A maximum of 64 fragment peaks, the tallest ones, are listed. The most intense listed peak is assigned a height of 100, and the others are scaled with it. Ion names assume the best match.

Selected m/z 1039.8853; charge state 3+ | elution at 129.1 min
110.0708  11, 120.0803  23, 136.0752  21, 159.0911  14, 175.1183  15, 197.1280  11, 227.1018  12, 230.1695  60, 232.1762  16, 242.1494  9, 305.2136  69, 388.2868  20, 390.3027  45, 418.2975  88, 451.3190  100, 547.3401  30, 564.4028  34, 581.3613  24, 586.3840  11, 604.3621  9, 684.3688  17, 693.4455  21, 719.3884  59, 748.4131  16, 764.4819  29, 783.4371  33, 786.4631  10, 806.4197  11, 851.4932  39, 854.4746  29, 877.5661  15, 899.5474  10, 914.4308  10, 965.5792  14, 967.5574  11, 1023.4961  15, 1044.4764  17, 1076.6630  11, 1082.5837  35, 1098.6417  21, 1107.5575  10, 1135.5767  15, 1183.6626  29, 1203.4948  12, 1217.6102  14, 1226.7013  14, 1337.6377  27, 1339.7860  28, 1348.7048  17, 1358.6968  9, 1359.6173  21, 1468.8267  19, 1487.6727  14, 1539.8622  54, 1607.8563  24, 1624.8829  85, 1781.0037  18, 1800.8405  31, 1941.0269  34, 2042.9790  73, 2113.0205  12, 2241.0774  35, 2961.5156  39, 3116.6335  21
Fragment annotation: 451.32 -> y(1) | 564.40 -> y(2) | 693.45 -> y(3) | 764.48 -> y(4) | 877.57 -> y(5) | 1076.66 -> y(7) | 1468.83 -> y(10) | 1539.86 -> y(11) | 1781.00 -> y(13) | 418.30 -> b(1) | 547.34 -> b(2) | 604.36 -> b(3) | 719.39 -> b(4) | 806.42 -> b(5) | 1135.58 -> b(8) | 1337.64 -> b(10) | 1800.84 -> b(14) | 2113.02 -> b(17) | 2241.08 -> b(18) | 390.30 -> a(1) | 305.21 -> cleaved tag
Putative peptide: [+304.2071]-LEGDSTDLSDQIAELQAQIAELK[+304.2071] with a sodium ion in place of a proton (+21.982 Da) (unlocalised)
Confidence: probable, 90%
From protein: Myosin-9 (Myh9, Q8VDD5) | Residues: 1053-1075 | Neutral mass: 3116.634 Da

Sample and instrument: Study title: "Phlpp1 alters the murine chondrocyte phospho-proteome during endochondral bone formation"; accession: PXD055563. Sampled organism(s): Mus musculus. Conditions of this sample: material: chondrocytes; extract: total protein (unenriched); fraction: 01. Enzymatic digestion was performed using trypsin. Acquisition instrument: Orbitrap Fusion Lumos.